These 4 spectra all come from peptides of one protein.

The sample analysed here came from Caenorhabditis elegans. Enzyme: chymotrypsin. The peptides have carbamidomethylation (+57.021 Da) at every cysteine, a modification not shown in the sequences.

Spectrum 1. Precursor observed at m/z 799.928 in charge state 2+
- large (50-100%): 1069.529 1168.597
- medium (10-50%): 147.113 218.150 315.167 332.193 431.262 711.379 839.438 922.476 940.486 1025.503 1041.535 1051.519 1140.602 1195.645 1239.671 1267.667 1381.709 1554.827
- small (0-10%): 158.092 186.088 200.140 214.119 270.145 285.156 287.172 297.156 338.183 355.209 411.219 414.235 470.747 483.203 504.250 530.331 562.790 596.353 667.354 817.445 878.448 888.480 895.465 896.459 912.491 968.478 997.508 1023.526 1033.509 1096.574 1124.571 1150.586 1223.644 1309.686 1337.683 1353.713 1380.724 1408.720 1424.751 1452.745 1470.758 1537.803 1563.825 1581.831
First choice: TPRIQDAGTEVVNAK
Reliability: 0.99
Annotation:
147.113: y1
158.092: internal NA-CO
186.088: internal NA
200.140: y2-H2O
214.119: internal VN
218.150: y2
285.156: internal VNA
315.167: y3-NH3
332.193: y3
338.183: b3-NH3
355.209: b3
411.219: b8-H2O++
414.235: y4-NH3
431.262: y4
470.747: b9++
530.331: y5
596.353: b5
711.379: b6
817.445: y8
839.438: b8
888.480: y9
912.491: a9
922.476: b9-H2O
940.486: b9
1041.535: a10
1051.519: b10-H2O
1069.529: b10
1140.602: a11
1150.586: b11-H2O
1168.597: b11
1239.671: a12
1267.667: b12
1353.713: a13
1381.709: b13
1424.751: a14
1452.745: b14

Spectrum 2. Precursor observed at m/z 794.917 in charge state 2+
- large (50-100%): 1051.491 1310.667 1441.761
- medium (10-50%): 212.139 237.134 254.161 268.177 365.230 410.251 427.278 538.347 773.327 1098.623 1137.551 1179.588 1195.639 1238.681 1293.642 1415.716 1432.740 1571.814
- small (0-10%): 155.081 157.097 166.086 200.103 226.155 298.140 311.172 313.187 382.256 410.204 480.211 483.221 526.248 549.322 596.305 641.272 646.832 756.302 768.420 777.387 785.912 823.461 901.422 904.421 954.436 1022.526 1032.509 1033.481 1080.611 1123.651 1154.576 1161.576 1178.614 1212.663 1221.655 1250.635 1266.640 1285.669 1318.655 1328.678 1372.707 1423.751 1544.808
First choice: GVPRKPGMTRDDLF
Reliability: 0.99
Annotation:
155.081: internal PG
157.097: b2
166.086: y1
226.155: a3
254.161: internal PR
382.256: a4
410.251: b4
526.248: y9++
538.347: b5
646.832: b12-H2O++
785.912: parent-H2O++
823.461: b8
954.436: y8
1033.481: y9-H2O
1051.491: y9
1080.611: b10
1161.576: y10-H2O
1178.614: b11-NH3
1179.588: y10
1195.639: b11
1293.642: b12-NH3
1310.667: b12
1318.655: y11-NH3
1415.716: y12-NH3
1423.751: b13
1432.740: y12

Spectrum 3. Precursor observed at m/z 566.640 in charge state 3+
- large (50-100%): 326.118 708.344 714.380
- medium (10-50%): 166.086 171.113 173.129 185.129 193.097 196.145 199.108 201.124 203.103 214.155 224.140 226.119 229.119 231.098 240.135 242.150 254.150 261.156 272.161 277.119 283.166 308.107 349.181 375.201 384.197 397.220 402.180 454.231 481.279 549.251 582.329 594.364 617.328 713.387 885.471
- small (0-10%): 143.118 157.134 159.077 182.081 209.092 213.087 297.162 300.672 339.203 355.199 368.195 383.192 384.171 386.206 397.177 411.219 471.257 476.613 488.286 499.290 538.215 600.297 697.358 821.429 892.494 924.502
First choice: EQKLIDASVPELNKN
Reliability: 0.99
Annotation:
261.156: y2
349.181: y6-NH3++
355.199: b6-H2O++
368.195: b3-H2O
375.201: y3
386.206: b3
454.231: internal PELN
471.257: y4-NH3
481.279: b4-H2O
488.286: y4
499.290: b4
582.329: internal PELNK
594.364: b5-H2O
600.297: y5-NH3
617.328: y5
697.358: y6-NH3
714.380: y6
885.471: b8

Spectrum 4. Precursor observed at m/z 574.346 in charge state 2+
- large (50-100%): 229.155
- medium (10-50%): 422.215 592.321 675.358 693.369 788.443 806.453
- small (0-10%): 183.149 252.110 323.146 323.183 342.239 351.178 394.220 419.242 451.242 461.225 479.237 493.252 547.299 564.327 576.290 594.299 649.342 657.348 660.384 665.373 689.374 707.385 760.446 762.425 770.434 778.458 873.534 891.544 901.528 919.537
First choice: VGGHAGITIIPL
Reliability: 0.99
Annotation:
229.155: y2
252.110: internal GGH
323.146: internal GGHA
323.183: a4
342.239: y3
351.178: b4
394.220: a5
422.215: b5
451.242: a6
461.225: b6-H2O
479.237: b6
564.327: a7
592.321: b7
665.373: a8
675.358: b8-H2O
693.369: b8
778.458: a9
788.443: b9-H2O
806.453: b9
891.544: a10
901.528: b10-H2O
919.537: b10

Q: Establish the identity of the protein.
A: Malate dehydrogenase, mitochondrial (mdh-2, O02640).

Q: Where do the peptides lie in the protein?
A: GVPRKPGMTRDDLF (105-118), VGGHAGITIIPL (201-212), TPRIQDAGTEVVNAK (231-245), EQKLIDASVPELNKN (316-330).

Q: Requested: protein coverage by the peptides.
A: Coverage = 56/341 residues = 16%.